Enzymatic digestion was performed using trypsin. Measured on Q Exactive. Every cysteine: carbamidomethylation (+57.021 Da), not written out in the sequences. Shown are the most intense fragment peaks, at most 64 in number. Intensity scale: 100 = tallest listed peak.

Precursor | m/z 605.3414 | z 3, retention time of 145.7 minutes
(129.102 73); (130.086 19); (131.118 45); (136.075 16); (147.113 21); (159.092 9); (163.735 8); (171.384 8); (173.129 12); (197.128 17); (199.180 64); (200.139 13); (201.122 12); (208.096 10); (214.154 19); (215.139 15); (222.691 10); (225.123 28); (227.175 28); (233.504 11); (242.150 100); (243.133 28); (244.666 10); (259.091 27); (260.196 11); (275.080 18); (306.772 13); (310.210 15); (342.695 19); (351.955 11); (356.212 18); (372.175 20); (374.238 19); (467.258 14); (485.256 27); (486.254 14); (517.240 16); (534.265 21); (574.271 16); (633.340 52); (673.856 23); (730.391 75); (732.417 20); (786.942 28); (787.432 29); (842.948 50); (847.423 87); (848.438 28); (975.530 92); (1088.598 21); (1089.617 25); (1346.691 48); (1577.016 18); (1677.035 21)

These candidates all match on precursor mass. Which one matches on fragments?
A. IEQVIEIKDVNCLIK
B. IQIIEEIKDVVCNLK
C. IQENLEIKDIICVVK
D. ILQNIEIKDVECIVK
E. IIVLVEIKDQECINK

IQIIEEIKDVVCNLK, candidate B. Totals of matched b and y ions: 3 for A, 14 for B, 4 for C, 3 for D and 4 for E.

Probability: 0.99
Matched peaks: {"y1-H2O": 129.102, "y1-NH3": 130.086, "y1": 147.113, "internal-II-CO": 199.180, "a2": 214.154, "internal-IE-CO": 215.139, "b2-NH3": 225.123, "internal-II": 227.175, "b2": 242.150, "internal-IE": 243.133, "internal-EE": 259.091, "y2": 260.196, "internal-CN": 275.080, "internal-IEE": 372.175, "y3": 374.238, "internal-EIKD": 486.254, "y4-NH3": 517.240, "y4": 534.265, "y5": 633.340, "y11^2": 673.856, "y12^2": 730.391, "y6": 732.417, "y13^2": 786.942, "y7": 847.423, "y8": 975.530, "y9": 1088.598, "y11": 1346.691}